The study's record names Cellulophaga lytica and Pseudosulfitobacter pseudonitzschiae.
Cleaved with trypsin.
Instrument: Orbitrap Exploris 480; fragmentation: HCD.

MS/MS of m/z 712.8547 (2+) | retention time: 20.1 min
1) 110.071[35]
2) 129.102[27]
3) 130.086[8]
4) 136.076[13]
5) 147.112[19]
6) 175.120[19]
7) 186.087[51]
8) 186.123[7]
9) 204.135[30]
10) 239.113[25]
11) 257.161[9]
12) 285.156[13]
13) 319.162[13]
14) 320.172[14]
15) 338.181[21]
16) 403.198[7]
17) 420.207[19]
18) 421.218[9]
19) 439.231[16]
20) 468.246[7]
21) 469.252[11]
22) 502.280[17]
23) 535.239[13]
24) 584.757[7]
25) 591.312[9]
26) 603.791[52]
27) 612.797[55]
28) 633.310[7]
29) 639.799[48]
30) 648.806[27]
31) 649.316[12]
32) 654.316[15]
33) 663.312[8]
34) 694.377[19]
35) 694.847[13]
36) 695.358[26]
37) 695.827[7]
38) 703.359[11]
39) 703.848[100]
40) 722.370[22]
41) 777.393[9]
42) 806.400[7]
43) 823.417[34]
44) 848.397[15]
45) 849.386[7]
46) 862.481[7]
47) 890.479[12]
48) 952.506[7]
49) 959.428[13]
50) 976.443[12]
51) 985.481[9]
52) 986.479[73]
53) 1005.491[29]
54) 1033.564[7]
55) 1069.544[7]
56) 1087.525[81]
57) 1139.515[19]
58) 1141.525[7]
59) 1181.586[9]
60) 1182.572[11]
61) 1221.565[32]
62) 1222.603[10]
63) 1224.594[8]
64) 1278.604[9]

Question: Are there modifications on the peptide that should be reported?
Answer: Nope.

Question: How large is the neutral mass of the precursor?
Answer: 1423.695 Da, from (m/z − 1.00728) × 2.

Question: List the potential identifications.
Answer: {"FRDSIGTIDTDGK": "high, 99%"}

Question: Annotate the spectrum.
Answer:
y1	147.112
y2	204.135
y3	319.162
y4	420.207
y5	535.239
y8	806.400
b7	777.393
b8	890.479
b9	1005.491
b11	1221.565
b12	1278.604
b12++	639.799
y1-H2O	129.102
y1-NH3	130.086
y2-H2O	186.123
a8	862.481
prec-H2O++	703.848

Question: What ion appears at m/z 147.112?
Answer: m/z: 147.112 | Ion: y1 | Description: the last residue (K), charge 1+